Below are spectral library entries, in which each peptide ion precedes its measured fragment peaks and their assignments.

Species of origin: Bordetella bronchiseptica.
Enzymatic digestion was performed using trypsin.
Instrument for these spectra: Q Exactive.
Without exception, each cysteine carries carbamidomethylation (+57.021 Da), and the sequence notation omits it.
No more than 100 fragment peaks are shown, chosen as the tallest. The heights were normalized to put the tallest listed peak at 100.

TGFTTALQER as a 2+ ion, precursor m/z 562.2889
```text
101.0716	40 immonium Q
102.0554	13 immonium E
104.0531	4
104.4813	9
104.4882	7
110.0718	60
112.0875	11 immonium R-NH3
113.0714	5
115.0870	13
116.0708	5
120.0812	100 immonium F
124.0395	4
129.0657	16
129.1026	32
130.0503	4
130.0654	7
130.0865	12
131.0817	6 a2
136.0759	29
141.0656	6 b2-H2O
141.1028	4
143.0816	9
143.1181	19
146.0930	4
147.1133	10
153.1021	10
155.0820	6
157.1343	4
158.0926	9 y1-NH3
159.0772	9 b2
159.0920	10
169.0606	5
169.1337	12
171.1125	8
173.0921	7
173.1285	5
175.1195	56 y1
180.1021	7
183.1132	10
183.1490	6
185.0923	8
185.1290	5
185.1648	19
186.0886	10
187.1445	28
195.0761	4
197.1287	7
199.1801	4
200.1022	5
201.1056	11
201.1237	19
203.0846	4
207.5482	5
211.1075	4
215.1390	11
229.1178	4
231.1138	8
232.1398	6
233.1651	4
239.1147	7
240.1341	7
243.1100	5
243.1350	4
244.1284	8
246.1556	10
249.1234	15
257.1259	5
303.1777	6
347.2061	6
383.2161	7
416.2273	4
417.9563	5
466.2412	5
484.2656	6
488.2791	4
595.2927	5
608.2980	4
610.3229	5
616.3404	11 y5
619.2703	12
651.3487	7
652.3146	7
680.3561	7
681.3563	9
712.3849	4
717.3898	9 y6
740.4088	6
750.3065	12
750.4266	5
769.3785	7
779.4421	4
780.4105	7
781.3666	9
804.3981	5
818.4342	15 y7
819.4503	6
847.3638	13
882.4127	6
891.4106	4
908.4390	8
```
ID confidence: 99%

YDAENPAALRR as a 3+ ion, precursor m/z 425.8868
```text
102.0555	6 immonium E
104.5918	1
104.5976	2
107.0496	1
112.0873	3 immonium R-NH3
116.0711	2
118.0653	1
119.0496	12
120.0807	1
129.1025	2
130.0869	5
136.0760	100 immonium Y
141.0658	2
141.1020	2 internal-PA-CO
147.0442	5
147.1131	3
157.0970	2
157.1088	1 y1-H2O
158.0924	2 y1-NH3
159.0767	8 internal-DA-CO
160.0761	1
162.0907	2
169.0976	2 internal-PA
173.0925	4 internal-AE-CO
173.1284	1
175.1196	16 y1
181.0614	1
183.1128	4
185.1648	1
187.0715	8 internal-DA
201.0869	5 internal-AE
201.1232	2
203.1031	1
204.1347	1
206.0811	1
207.1128	3
223.1081	9
226.0818	3 internal-EN-H2O
233.0917	10
244.0921	2 internal-EN
251.1026	8 a2
279.0983	6 b2
287.9424	1
291.1663	2
315.1299	2 internal-AEN
316.1144	3 internal-DAE
316.1610	1
331.2216	1 y2
333.7061	3 y6-NH3^2
342.2206	8 y6^2
373.7005	1
399.2429	8 y7^2
422.2074	2
432.2568	1
435.2224	1
444.2989	1
463.7615	2 y8^2
481.2705	1
489.2802	8
498.3148	3 y4-NH3
499.2795	12 y9^2
509.3227	2 internal-PAALR
515.3451	2 y4
527.3287	4
533.2891	3
534.2876	4
556.7959	8 y10^2
569.3516	3 y5-NH3
586.3724	1
601.3432	1
602.3624	6
622.3243	2
641.3861	2
647.3717	4
666.4069	11 y6-NH3
683.4344	5 y6
780.4508	2 y7-NH3
823.4318	1
```
ID confidence: 99%

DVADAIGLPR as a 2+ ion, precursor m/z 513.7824
```text
104.3779	8
104.3815	12
104.3883	17
120.0807	19
127.0865	7
129.1021	8
130.0862	7
134.3960	6
136.0749	7
142.0861	12
171.1133	8 internal-VA
175.1191	14 y1
187.1077	100 a2
199.1806	9
215.1024	30 b2
240.4888	7
255.1442	22 y2-NH3
272.1723	11 y2
385.2582	8 y3
417.5299	14
442.2759	27 y4
626.4024	15 y6
646.1049	8
670.1420	8
741.4260	15 y7
812.4603	25 y8
943.7812	8
```
ID confidence: 99%

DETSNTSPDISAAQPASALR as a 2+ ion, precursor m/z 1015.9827
```text
101.0711	23 immonium Q
104.4070	13
104.4138	13
110.0717	10
120.0806	13
129.0658	11
129.1023	44
130.0860	9
136.0755	13
147.1127	13
169.0965	5 internal-PA
171.0761	16
175.1190	22 y1
197.1279	6
200.1022	12 internal-AQ
200.1400	6
213.0869	9 internal-PD
216.0973	16 internal-NT
217.0806	11 a2
239.1121	7
240.0966	18
245.0757	14 b2
257.1229	10
267.1134	9
276.1689	8
285.1175	8 internal-TSN-H2O
299.6657	5
300.1153	6
300.1729	6
301.1134	8
303.1306	8 internal-TSN
311.1360	8
328.1118	6 b3-H2O
346.1227	7 b3
368.1598	7
372.1508	8
397.1370	7
415.1447	12 b4-H2O
417.6580	9
439.1920	6
446.2719	12 y4
527.9906	6
529.1868	11 b5-H2O
614.3604	78 y6
630.2407	7 b6-H2O
650.3804	9
700.2480	6
718.2601	8 b7-NH3
742.4269	8 y7
813.4565	13 y8
837.4570	7
869.8898	8
884.4868	16 y9
952.4832	6
962.4668	7
971.5295	41 y10
1051.5475	11
1055.6160	9
1084.6122	24 y11
1149.3416	7
1199.6473	7 y12
1296.6895	100 y13
1353.6737	7
1383.7191	28 y14
```
ID confidence: 99%

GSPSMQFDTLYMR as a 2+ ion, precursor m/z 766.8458
```text
101.0713	29 immonium Q
102.0552	25
104.0533	31 immonium M
104.3629	12
104.3677	16
104.3748	29
110.0715	100
112.0760	13
112.0871	20 immonium R-NH3
115.0868	17
116.0708	12
120.0810	69 immonium F
129.1023	61
130.0653	22
130.0864	48
136.0755	73 immonium Y
141.0658	16
141.1015	13
143.0813	13
143.4891	12
147.1129	29
155.0813	19
157.0974	67
157.1329	15
158.0918	15 y1-NH3
159.0763	17
159.0915	36
167.0817	54
169.0974	16
169.1337	16
171.1127	13
173.1283	28
175.1061	11
175.1193	68 y1
183.1122	13
183.1486	20
184.1089	11
185.0922	98
185.1654	13
187.1078	27
193.0969	46
197.1287	14
199.1077	22
199.1796	16
201.0867	12
201.1235	32
207.1115	13
211.1441	13
215.1389	14
217.0811	12
217.1371	13
221.0910	30
223.1547	44
224.1025	20 b3-H2O
226.1189	18
227.1017	28
227.1739	16
228.1355	11
229.1184	12
245.1330	14
246.1792	11
251.1496	47
258.1082	13
261.1235	12
284.1230	25
300.1183	14
303.1763	17
318.1290	23
334.1743	12
341.2241	13
353.1812	13
393.7228	11
417.4784	19
417.5264	13
444.1928	25
469.2196	21 y3
514.2744	20
530.2533	11
661.5188	13
672.2925	19
683.3498	39 y5
738.3642	17
769.3886	13
771.3754	16
798.3786	36 y6
896.5301	16
945.4493	76 y7
999.5074	26
1056.4806	23 y8-NH3
1073.5023	47 y8
1204.5411	40 y9
1208.5969	14
1291.5775	40 y10
1322.6101	13
1388.6035	16
1568.2518	14
```
ID confidence: 99%

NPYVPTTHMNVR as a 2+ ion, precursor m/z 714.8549
```text
100.9216	3
101.0714	9
102.0556	8
104.0935	4
104.5094	7
104.5162	8
110.0716	22 immonium H
119.0491	4
120.0810	7
127.0869	5
129.1026	27
130.0865	22
136.0759	86 immonium Y
141.0663	5
147.1127	11
153.1021	6
155.0811	6
157.0970	5
157.1335	5
158.0923	8 y1-NH3
169.1336	10 internal-VP-CO
173.0914	5
175.1076	5 internal-TT-CO
175.1190	34 y1
179.7518	4
181.0969	5
184.1081	7 a2
185.0920	11 internal-TT-H2O
186.0877	11
187.1445	4
191.0844	8
195.0764	12 b2-NH3
197.1280	12 internal-VP
201.0867	4
201.1232	6
203.1024	7 internal-TT
212.1030	30 b2
215.1396	6
219.0810	7
233.1292	12 internal-PY-CO
234.1431	3
235.1438	9
242.1513	4
244.0913	4
245.0949	9
256.1286	7
258.1427	5
261.1239	20 internal-PY
261.1486	3
270.1223	4
274.0854	4
299.1705	6
316.1295	13
330.1665	23
338.1815	6
347.1702	4 a3
357.1549	19 b3-H2O
358.1397	28 b3-NH3
360.1908	7 internal-PYV
360.2673	3
369.1766	4
375.1663	59 b3
379.1962	4 y6^2
386.2057	4
417.1962	4
418.0395	5
457.2090	4 b4-NH3
474.2339	6 b4
614.2891	4
656.3262	9 y5
699.4015	5
708.3970	5
858.4266	5 y7
911.4480	5
912.4092	6
938.4658	6
955.4777	100 y8
998.5289	5
1054.5380	11 y9
1217.6112	7 y10
```
ID confidence: 99%